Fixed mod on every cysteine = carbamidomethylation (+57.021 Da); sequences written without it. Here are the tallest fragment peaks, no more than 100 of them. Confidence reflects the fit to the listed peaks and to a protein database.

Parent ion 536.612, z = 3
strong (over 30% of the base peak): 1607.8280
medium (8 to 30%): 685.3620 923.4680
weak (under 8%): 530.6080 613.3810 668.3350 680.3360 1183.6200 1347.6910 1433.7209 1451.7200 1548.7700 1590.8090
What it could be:
* RNVLSDSRPASYSR, probability 90%
Cleavages seen: 5 of 13 | Protein match: Coronin-1B (Coro1b, Q9WUM3) | Position in protein: 409-422 | Protein's organism: Mus musculus | Neutral mass: 1606.814 Da | Residues the ladder does not order: N2-D6, S7-R8, P9-S11, Y12-S13
Explained peaks: 530.61 = p-H2O^3; 668.34 = b6-NH3; 680.34 = y6; 685.36 = b6; 923.47 = y8; 1183.62 = b11; 1433.72 = b13; 1451.72 = y13; 1607.83 = p

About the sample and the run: Sample: Mus musculus. Experimental condition: extract: BONCAT-labelled protein enrichment (DBCO beads). The sample was digested using trypsin. The experiment used timsTOF Pro as its mass spectrometer.